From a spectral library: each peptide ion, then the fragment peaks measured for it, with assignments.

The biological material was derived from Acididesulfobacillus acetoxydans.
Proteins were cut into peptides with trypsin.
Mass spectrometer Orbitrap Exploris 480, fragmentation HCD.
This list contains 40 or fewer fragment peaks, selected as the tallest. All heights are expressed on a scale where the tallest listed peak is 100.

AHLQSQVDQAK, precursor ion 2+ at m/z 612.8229
    Masse 101.071 Int. 3 [imm(Q)]
    Masse 110.072 Int. 8 [imm(H)]
    Masse 129.103 Int. 8 [y1-H2O]
    Masse 130.087 Int. 4 [y1-NH3]
    Masse 136.087 Int. 3
    Masse 147.114 Int. 9 [y1]
    Masse 166.062 Int. 9
    Masse 181.109 Int. 16 [a2]
    Masse 192.078 Int. 19
    Masse 209.104 Int. 100 [b2]
    Masse 218.151 Int. 10 [y2]
    Masse 223.157 Int. 5 [HL-CO internal]
    Masse 251.152 Int. 8 [HL internal]
    Masse 304.179 Int. 3 [b3-H2O]
    Masse 322.189 Int. 32 [b3]
    Masse 328.199 Int. 5 [y3-H2O]
    Masse 329.184 Int. 6 [y3-NH3]
    Masse 339.216 Int. 3
    Masse 346.210 Int. 9 [y3]
    Masse 450.249 Int. 9 [b4]
    Masse 461.237 Int. 12 [y4]
    Masse 560.305 Int. 7 [y5]
    Masse 577.304 Int. 30 [y10²⁺]
    Masse 595.305 Int. 10
    Masse 603.814 Int. 4 [p-H2O²⁺]
    Masse 604.313 Int. 4 [p-NH3²⁺]
    Masse 665.343 Int. 6 [b6]
    Masse 671.342 Int. 4 [y6-NH3]
    Masse 688.367 Int. 4 [y6]
    Masse 764.408 Int. 7 [b7]
    Masse 775.398 Int. 29 [y7]
    Masse 879.432 Int. 9 [b8]
    Masse 885.453 Int. 5 [y8-H2O]
    Masse 886.435 Int. 17 [y8-NH3]
    Masse 903.458 Int. 31 [y8]
    Masse 974.500 Int. 5
    Masse 999.529 Int. 3
    Masse 1007.491 Int. 5 [b9]
    Masse 1016.542 Int. 64 [y9]
    Masse 1078.536 Int. 4 [b10]
ID confidence: confident

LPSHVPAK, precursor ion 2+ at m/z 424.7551
    Masse 101.072 Int. 5
    Masse 104.053 Int. 8
    Masse 110.072 Int. 5 [imm(H)]
    Masse 129.103 Int. 24 [y1-H2O]
    Masse 130.087 Int. 10 [y1-NH3]
    Masse 143.119 Int. 12
    Masse 147.114 Int. 23 [y1]
    Masse 169.134 Int. 86
    Masse 183.151 Int. 4 [a2]
    Masse 201.089 Int. 5
    Masse 217.138 Int. 69
    Masse 218.145 Int. 4
    Masse 240.100 Int. 7
    Masse 245.133 Int. 11
    Masse 258.111 Int. 6
    Masse 258.147 Int. 7
    Masse 261.092 Int. 5
    Masse 276.158 Int. 10
    Masse 311.137 Int. 11
    Masse 315.205 Int. 18 [y3]
    Masse 322.153 Int. 4
    Masse 324.169 Int. 4
    Masse 329.145 Int. 6
    Masse 347.195 Int. 21
    Masse 359.206 Int. 6 [y7-H2O²⁺]
    Masse 368.214 Int. 45 [y7²⁺]
    Masse 389.151 Int. 7
    Masse 414.273 Int. 4 [y4]
    Masse 421.223 Int. 12
    Masse 457.244 Int. 7
    Masse 458.237 Int. 9
    Masse 460.188 Int. 5
    Masse 475.254 Int. 16
    Masse 551.333 Int. 4 [y5]
    Masse 569.261 Int. 4
    Masse 586.287 Int. 29
    Masse 587.282 Int. 6
    Masse 604.297 Int. 100
    Masse 638.364 Int. 14 [y6]
    Masse 735.332 Int. 93
ID confidence: confident